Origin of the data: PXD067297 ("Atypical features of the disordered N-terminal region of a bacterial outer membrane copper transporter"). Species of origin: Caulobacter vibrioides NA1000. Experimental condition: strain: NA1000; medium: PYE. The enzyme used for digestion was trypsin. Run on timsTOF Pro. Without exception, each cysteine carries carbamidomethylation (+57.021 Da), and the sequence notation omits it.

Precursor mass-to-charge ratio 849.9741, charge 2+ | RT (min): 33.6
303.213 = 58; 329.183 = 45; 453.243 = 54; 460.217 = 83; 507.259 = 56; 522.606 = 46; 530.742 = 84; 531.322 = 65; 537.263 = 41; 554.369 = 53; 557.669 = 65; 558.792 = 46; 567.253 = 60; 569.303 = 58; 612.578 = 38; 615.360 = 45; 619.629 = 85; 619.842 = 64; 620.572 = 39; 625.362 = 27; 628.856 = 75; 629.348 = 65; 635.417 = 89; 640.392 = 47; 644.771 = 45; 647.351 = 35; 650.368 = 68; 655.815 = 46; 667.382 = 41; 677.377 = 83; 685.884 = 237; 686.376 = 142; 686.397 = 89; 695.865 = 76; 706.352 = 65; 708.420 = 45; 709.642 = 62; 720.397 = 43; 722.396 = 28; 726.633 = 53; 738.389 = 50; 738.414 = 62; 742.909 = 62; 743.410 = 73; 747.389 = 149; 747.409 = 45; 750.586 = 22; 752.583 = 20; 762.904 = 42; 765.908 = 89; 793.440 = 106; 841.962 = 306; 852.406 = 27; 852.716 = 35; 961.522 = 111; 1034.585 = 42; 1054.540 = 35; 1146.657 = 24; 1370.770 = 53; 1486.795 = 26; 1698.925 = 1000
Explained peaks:
303.213: y2
531.322: y4
747.409: y6
961.522: y8
1370.770: y12
685.884: y12 2+
742.909: y13 2+
793.440: y14 2+
329.183: b3
667.382: b6
738.414: b7
762.904: b14 2+
628.856: y11-NH3 2+
677.377: y12-NH3 2+
537.263: b5-NH3
720.397: b7-H2O
453.243: internal NPQL
743.410: y13 2+ iso1
Match: ITNPQLATITDLDKR
Probability: 99%
Could also be: none
Mods: none | Molecular formula: C73H127N21O25 | Mass error: +1.4 ppm | Share of listed intensity explained: 26% | Bond coverage: 9 of 14 | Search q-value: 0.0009 | Observed mass: 1697.934 Da